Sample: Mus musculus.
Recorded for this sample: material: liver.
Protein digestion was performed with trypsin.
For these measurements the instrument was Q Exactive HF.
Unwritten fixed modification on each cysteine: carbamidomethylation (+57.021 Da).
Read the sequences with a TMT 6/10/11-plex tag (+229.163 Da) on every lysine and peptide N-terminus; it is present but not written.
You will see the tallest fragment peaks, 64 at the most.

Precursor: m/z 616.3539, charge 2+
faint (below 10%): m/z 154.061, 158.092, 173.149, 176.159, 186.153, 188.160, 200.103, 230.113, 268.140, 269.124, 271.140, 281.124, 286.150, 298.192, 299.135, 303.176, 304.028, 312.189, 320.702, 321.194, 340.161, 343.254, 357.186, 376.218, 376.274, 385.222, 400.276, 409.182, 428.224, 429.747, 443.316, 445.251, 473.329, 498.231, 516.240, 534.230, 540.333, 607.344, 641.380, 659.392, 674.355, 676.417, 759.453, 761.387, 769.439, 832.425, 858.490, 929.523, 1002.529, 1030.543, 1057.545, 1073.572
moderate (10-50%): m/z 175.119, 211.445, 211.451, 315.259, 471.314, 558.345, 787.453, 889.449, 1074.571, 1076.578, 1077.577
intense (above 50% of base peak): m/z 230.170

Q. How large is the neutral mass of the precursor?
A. 1230.693 Da = 2 × (m/z − 1.00728).

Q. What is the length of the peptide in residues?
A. The peptide is 10 residues long.

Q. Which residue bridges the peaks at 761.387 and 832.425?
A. The gap equals 71.038 and corresponds to alanine (A), which has a residue mass of 71.037.

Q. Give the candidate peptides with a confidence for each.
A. IGASTQAAQR (0.99)

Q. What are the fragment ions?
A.
158.09,y1-NH3+
175.12,y1+
230.17,intact tag
271.14,internal QAA
286.15,y2-NH3+
303.18,y2+
315.26,a1+
343.25,b1+
357.19,y3-NH3+
400.28,b2+
428.22,y4-NH3+
443.32,a3+
445.25,y4+
471.31,b3+
540.33,b4-H2O+
558.35,b4+
607.34,prec-H2O++
641.38,b5-H2O+
659.39,b5+
674.36,y6+
759.45,a6+
761.39,y7+
769.44,b6-H2O+
787.45,b6+
832.43,y8+
858.49,b7+
889.45,y9+
929.52,b8+